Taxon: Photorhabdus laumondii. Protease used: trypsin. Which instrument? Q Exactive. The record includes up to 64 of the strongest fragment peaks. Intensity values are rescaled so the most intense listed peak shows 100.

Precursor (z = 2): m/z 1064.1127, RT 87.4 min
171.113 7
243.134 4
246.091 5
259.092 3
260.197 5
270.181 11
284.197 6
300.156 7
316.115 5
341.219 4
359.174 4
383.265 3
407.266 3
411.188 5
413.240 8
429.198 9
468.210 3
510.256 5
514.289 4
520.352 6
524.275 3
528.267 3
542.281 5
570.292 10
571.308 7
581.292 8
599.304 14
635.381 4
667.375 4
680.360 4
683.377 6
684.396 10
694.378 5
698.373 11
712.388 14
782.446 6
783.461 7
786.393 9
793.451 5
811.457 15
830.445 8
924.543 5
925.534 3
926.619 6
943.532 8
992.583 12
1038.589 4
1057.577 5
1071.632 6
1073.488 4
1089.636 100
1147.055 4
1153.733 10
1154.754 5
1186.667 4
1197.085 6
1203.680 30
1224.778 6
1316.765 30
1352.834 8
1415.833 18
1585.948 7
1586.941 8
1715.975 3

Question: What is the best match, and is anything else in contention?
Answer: LGIEEGLVLNPPLFDLFLK
Probability: 0.99
Competing matches: -

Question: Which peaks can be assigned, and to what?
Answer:
1089.636,y9+
1203.680,y10+
1316.765,y11+
1415.833,y12+
811.457,b8+
712.388,b7+
599.304,b6+
992.583,y8+
270.181,internal GLV
570.292,internal PPLFD
684.396,a7+
429.198,internal GIEE
1586.941,y14+ 13C
581.292,b6-H2O+
413.240,b4+
171.113,b2+
300.156,internal GIE
1585.948,y14+
571.308,a6+
783.461,a8+
284.197,b3+
683.377,internal PPLFDL
520.352,y4+
1071.632,y9-H2O+
782.446,y6+
542.281,b5+
924.543,b9+
316.115,internal EEG
260.197,y2+
694.378,b7-H2O+
1038.589,b10+
635.381,y5+
514.289,a5+
243.134,internal IE
383.265,internal GLVL
925.534,b9+ 13C
407.266,y3+
524.275,b5-H2O+
259.092,internal EE

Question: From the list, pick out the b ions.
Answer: b2, b3, b4, b5, b6, b7, b8, b9 and b10.

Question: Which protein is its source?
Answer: Phosphoribosylaminoimidazole-succinocarboxamide synthase (purC, Q7N3H3), residues 105 to 123.

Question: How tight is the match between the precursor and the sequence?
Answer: A theoretical m/z of 1064.1086 puts the error at +3.8 ppm.